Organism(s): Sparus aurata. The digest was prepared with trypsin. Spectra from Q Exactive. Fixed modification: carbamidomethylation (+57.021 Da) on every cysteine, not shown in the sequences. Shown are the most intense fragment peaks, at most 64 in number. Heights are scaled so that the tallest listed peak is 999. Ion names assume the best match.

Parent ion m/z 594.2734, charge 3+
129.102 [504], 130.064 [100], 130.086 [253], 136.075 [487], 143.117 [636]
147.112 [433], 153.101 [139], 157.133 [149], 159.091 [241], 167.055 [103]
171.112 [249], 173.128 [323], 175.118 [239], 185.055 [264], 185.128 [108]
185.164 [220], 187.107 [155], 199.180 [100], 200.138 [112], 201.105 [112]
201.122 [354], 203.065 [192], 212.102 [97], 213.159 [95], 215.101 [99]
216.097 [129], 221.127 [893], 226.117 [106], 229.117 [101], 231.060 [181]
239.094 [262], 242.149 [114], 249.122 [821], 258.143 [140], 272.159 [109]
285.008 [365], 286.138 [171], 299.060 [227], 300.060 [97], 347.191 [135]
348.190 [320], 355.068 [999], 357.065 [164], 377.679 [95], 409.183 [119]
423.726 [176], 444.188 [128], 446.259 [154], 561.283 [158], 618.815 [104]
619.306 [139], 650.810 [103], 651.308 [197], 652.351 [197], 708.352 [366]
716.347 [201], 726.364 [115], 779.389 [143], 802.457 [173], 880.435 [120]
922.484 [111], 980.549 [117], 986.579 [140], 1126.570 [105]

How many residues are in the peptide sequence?
The peptide is 16 residues long.

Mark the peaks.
{"129.102": "y1-H2O", "130.086": "y1-NH3", "147.112": "y1", "203.065": "a2", "231.060": "b2", "258.143": "y2-H2O", "347.191": "y3", "446.259": "y4", "561.283": "y5", "708.352": "y6", "779.389": "y7", "880.435": "y8"}

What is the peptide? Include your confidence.
DDPMTNLNTAFDVAEK
How sure: 0.99